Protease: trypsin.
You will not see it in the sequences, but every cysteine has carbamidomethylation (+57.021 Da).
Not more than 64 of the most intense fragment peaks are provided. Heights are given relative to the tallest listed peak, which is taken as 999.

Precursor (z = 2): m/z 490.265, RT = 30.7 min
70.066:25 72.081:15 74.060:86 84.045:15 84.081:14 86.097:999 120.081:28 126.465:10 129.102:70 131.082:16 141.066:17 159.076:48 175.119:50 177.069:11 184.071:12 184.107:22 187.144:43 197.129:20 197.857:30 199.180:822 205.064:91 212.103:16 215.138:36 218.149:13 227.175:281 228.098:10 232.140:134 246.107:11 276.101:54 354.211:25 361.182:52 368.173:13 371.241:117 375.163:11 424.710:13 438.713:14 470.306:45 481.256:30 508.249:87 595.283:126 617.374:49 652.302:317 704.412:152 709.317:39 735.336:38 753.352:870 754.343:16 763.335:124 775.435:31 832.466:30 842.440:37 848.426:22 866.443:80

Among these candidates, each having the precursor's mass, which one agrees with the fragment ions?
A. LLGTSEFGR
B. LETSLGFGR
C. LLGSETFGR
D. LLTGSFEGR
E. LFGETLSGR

The answer is LLTGSFEGR, option D. Looking at matched b and y ions, we get 7 for A, 3 for B, 5 for C, 9 for D and 3 for E.

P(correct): 99%
Peak annotations: 86.097 imm L/I, 753.352 y7, 199.180 a2, 652.302 y6, 227.175 b2, 232.140 y2, 595.283 y5, 508.249 y4, 74.060 imm T, 866.443 y8, 361.182 y3, 175.119 y1, 159.076 int TG, 187.144 int LT-CO, 735.336 y7-H2O, 215.138 int LT, 481.256 prec-H2O++, 120.081 imm F, 848.426 y8-H2O, 197.129 int LT-H2O, 141.066 int TG-H2O, 131.082 int TG-CO, 84.045 imm E-H2O, 368.173 y7-H2O++, 246.107 int TGS, 228.098 int TGS-H2O